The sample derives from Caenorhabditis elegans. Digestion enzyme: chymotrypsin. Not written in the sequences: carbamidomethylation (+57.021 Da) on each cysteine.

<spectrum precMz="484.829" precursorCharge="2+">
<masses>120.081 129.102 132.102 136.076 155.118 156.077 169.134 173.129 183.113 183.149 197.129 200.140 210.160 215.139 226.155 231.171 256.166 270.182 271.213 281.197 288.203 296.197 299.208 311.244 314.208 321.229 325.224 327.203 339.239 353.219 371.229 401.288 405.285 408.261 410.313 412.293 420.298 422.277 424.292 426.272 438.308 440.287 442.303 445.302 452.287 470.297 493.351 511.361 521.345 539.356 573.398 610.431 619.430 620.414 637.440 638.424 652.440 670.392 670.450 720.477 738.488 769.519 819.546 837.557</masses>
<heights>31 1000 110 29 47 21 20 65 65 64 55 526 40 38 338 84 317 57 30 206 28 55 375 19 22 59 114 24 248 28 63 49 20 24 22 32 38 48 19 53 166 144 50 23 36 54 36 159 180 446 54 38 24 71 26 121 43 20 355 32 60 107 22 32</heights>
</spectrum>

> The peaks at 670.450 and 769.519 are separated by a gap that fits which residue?
It works out to 99.069, which fits valine (V) (residue mass 99.068).

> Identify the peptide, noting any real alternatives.
AKVPKITVL
Estimated probability: 99%
Could also be: none

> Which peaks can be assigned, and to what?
{"132.102": "y1", "183.113": "b2-NH3", "200.140": "b2", "231.171": "y2", "271.213": "a3", "281.197": "b3-H2O", "299.208": "b3", "314.208": "y3-H2O", "325.224": "int(KVP)", "339.239": "int(PKI)", "438.308": "int(VPKI)", "440.287": "int(PKIT)", "442.303": "int(KITV)", "445.302": "y4", "539.356": "int(PKITV)", "573.398": "y5", "619.430": "b6-H2O", "620.414": "b6-NH3", "637.440": "b6", "652.440": "y6-H2O", "670.450": "y6", "720.477": "b7-H2O", "738.488": "b7", "769.519": "y7", "819.546": "b8-H2O", "837.557": "b8"}